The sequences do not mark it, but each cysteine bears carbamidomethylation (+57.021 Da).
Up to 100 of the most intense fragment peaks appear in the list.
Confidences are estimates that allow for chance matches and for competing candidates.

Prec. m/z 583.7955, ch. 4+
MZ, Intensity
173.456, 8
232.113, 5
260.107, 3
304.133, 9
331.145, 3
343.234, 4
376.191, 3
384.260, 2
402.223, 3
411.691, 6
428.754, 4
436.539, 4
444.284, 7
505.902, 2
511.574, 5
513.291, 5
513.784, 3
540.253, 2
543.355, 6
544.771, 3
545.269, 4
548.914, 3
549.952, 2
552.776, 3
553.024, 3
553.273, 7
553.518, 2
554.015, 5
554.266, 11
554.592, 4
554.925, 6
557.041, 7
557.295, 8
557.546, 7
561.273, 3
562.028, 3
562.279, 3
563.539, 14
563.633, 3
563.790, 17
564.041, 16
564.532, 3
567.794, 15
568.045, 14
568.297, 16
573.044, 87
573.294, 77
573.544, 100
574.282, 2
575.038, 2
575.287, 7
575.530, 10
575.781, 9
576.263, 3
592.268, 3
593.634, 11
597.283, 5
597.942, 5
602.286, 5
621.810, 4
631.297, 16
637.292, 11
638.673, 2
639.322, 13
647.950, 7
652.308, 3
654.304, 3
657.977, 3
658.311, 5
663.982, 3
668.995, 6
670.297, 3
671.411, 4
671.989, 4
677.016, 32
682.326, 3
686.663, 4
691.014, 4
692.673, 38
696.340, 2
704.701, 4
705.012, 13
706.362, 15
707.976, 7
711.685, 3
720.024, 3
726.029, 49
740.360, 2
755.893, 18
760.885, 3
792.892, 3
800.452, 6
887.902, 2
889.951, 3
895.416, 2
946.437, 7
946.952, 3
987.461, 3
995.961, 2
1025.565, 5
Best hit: (carb)-LM(ox)LHMHVDRDPQEQVTPVK
How sure: favoured
Next best: none found
Ions assigned:
b2	304.133
y3	343.234
b6^2+	411.691
b10^3+	436.539
y4	444.284
b12^3+	511.574
y9^2+	513.291
y5	543.355
y18^4+	544.771
y14^3+	549.952
b13^3+	554.592
b13^3+ isotope	554.925
y10-NH3^2+	562.279
p-CH4SO^4+	567.794
p-CH4SO^4+ isotope	568.045
p-CH4SO^4+ 2nd isotope	568.297
y15^3+	593.634
b14^3+	597.283
y16^3+	639.322
b10^2+	654.304
b16^3+	663.982
y6	671.411
y17^3+	677.016
b17^3+	696.340
y12^2+	706.362
y18^3+	726.029
y13^2+	755.893
y7	800.452
y15^2+	889.951
b14^2+	895.416
y9	1025.565

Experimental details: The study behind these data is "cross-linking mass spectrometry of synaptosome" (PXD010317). The specimen is from Mus musculus. The sample: run type: fraction series; strain: C57BL/6; material: cerebellum; extract: synaptosome fraction; treatment: DSSO cross-linking; fraction: SCX fraction 18. Digestion of the proteins employed trypsin. MS2 spectra: CID, acquired on LTQ Orbitrap Elite.